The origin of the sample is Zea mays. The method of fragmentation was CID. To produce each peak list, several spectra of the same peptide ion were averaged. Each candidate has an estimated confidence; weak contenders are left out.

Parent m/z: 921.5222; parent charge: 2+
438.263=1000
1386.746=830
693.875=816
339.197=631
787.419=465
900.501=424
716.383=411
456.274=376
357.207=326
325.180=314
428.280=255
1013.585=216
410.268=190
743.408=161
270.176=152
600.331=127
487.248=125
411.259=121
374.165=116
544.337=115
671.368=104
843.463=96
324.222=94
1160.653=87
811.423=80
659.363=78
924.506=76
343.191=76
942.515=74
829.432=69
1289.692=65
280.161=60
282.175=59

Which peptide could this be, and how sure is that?
GVLSVPEFILAGDNLVAK [99%]

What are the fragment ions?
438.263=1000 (b5-H2O)
1386.746=830 (y13)
693.875=816 (y13(2+))
339.197=631 (b4-H2O)
787.419=465 (y8)
900.501=424 (y9)
716.383=411 (y7)
456.274=376 (b5)
357.207=326 (b4)
325.180=314 (unknown)
428.280=255 (a5)
1013.585=216 (y10)
410.268=190 (unknown)
743.408=161 (y14(2+))
270.176=152 (b3)
600.331=127 (internal-PEFIL)
487.248=125 (internal-PEFI)
411.259=121 (unknown)
374.165=116 (internal-PEF)
544.337=115 (y5)
671.368=104 (internal-PEFILA)
843.463=96 (y16(2+))
324.222=94 (unknown)
1160.653=87 (y11)
811.423=80 (b8-H2O)
659.363=78 (y6)
924.506=76 (b9-H2O)
343.191=76 (unknown)
942.515=74 (b9)
829.432=69 (b8)
1289.692=65 (y12)
280.161=60 (unknown)
282.175=59 (unknown)

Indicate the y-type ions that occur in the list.
y5, y6, y7, y8, y9, y10, y11, y12, y13, y14 and y16.

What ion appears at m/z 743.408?
The ion y14(2+) accounts for m/z 743.408: the last 14 residues (VPEFILAGDNLVAK), charge 2+.

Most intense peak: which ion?
m/z 438.263 is identified as b5-H2O, representing the first 5 residues (GVLSV), charge 1+ after loss of water.

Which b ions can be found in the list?
b3, b4, b5, b8 and b9.